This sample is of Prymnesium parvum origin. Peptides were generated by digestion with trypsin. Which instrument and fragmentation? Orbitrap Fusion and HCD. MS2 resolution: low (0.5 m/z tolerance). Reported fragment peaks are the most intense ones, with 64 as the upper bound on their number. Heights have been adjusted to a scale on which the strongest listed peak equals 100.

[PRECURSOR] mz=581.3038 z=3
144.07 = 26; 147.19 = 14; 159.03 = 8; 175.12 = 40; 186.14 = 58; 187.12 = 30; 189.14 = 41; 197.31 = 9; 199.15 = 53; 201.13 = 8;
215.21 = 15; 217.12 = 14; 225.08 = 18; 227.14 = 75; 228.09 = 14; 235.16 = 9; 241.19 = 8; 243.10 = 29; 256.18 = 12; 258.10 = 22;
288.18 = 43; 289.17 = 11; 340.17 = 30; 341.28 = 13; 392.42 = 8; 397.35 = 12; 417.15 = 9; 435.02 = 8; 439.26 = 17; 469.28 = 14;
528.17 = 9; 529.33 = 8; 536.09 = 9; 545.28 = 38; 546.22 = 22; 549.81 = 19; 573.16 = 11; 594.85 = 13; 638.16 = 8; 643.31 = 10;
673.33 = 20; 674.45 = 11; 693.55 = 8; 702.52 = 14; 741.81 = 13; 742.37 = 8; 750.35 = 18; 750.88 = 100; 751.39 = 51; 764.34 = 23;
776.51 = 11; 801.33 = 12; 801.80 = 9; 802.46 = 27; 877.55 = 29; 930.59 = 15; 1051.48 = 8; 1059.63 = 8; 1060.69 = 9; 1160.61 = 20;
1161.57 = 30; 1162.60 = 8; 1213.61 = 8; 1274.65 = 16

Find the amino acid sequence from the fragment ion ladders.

Precursor m/z 581.3038 at 3+ works out to 1740.890 Da neutral mass.

From a start of water plus a proton (19.018), the y ions read from the C-terminal end:
y1 175.12: +156.10 = R
y2 288.18: +113.06 = L/I
y3 417.15: +128.97 = E
y4 545.28: +128.13 = K/Q
y5 673.33: +128.05 = K/Q
y6 801.33: +128.00 = K/Q
y7 930.59: +129.26 = E
y8 1059.63: +129.04 = E
y9 1160.61: +100.98 = T
Remaining mass between the last y ion and MH+: 581.29 = unidentified residues

We read the b series from the N-terminus, starting from a proton (1.007):
b ion 243.10: +242.09 = a gap that fits E + L/I, or K/Q + N (order open)
b ion 340.17: +97.07 = P
b ion 469.28: +129.11 = E

Joining the ladders at b 469.28 and y 1160.61: 113.01 = L/I

From these steps alone: <gap 242.09>PELTEE(K/Q)(K/Q)(K/Q)ELR. Any L could be I.

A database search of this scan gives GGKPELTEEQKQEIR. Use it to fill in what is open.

GGK weighs 242.138, for the gap of 242.09.
Its calculated mass is 1740.901 Da, and the precursor gives 1740.890.

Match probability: 0.99
Fragment matches: 175.12 is y1, 215.21 is a3, 225.08 is b3-H2O, 235.16 is b5(2+), 243.10 is b3, 288.18 is y2, 340.17 is b4, 392.42 is y6-H2O(2+), 417.15 is y3, 469.28 is b5, 545.28 is y4, 673.33 is y5, 674.45 is y5 13C, 742.37 is y12-NH3(2+), 750.88 is y12(2+), 801.33 is y6, 930.59 is y7, 1051.48 is b10-H2O, 1059.63 is y8, 1160.61 is y9